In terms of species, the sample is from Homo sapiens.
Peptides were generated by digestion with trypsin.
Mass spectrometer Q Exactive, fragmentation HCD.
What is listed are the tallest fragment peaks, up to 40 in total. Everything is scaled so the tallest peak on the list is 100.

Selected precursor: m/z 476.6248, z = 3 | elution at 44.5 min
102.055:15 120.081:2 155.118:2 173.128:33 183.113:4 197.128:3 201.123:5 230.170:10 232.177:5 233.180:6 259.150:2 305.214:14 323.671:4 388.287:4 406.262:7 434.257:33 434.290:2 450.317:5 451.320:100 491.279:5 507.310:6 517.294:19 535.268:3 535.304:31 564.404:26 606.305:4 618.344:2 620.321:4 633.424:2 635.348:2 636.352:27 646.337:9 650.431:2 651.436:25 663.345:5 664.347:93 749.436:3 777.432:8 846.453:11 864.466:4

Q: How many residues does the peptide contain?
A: Number of residues: 7.

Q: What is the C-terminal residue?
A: It is lysine (K).

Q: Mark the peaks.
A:
mz,ion
102.055,Imm-E
173.128,internal-IS-CO
183.113,internal-IS-H2O
201.123,internal-IS
305.214,cleaved tag
406.262,a1
434.257,b1
434.290,y1-NH3
451.320,y1
507.310,a2
517.294,b2-H2O
535.304,b2
564.404,y2
633.424,y3-H2O
636.352,a3
646.337,b3-H2O
651.436,y3
664.347,b3
749.436,a4
777.432,b4
846.453,b5-H2O
864.466,b5

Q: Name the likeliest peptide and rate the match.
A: [TMTpro]-ETEISLK[TMTpro]
Confidence: fairly high, 90%
Also possible: [TMTpro]-ETELSLK[TMTpro], very low, 5%

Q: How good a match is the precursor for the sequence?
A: The error is -0.2 ppm, given a calculated m/z of 476.6249.

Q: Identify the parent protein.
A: PC4 and SFRS1-interacting protein (PSIP1, O75475), residues 518 to 524; number of other genes with the same peptide: 1.